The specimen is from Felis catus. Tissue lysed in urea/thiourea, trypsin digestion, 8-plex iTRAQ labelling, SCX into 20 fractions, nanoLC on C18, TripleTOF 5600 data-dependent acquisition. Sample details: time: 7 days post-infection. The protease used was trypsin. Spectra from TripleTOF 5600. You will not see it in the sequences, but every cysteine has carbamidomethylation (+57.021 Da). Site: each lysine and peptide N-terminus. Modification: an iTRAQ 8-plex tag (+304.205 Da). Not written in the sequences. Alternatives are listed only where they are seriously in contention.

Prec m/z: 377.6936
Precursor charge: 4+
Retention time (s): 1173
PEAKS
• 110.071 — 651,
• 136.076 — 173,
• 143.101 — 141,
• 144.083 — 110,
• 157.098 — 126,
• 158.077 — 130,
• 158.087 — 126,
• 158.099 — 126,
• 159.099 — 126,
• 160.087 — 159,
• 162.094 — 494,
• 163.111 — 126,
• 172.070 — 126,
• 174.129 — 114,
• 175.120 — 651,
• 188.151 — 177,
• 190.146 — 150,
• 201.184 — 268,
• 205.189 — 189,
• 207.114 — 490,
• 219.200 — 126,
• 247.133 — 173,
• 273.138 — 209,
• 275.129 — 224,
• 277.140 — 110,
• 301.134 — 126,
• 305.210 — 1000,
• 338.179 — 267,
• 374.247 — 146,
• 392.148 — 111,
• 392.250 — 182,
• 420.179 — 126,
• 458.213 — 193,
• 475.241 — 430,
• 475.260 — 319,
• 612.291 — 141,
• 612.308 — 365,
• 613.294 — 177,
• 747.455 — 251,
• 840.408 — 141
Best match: SFEDIHHYR, high, 99%
Formula: C61[13C]7H98N19[15N]O19 | Theoretical neutral mass: 1506.7522 Da | Error: -4.6 ppm | Explained intensity: 33% | Bond coverage: 6 of 8 | Protein: KRAS proto-oncogene, GTPase (KRAS, A0ABI7XVG0) | Protein's organism: Felis catus | Observed mass: 1506.745 Da | Order taken from the database: F2-E3, D4-I5
Fragment assignments: immonium H 110.071, y_1 175.120, y_3 475.241, y_4 612.308, y_2 338.179, y_3-NH3 458.213, b_1 392.250, immonium Y 136.076, y_6 840.408, int FED 392.148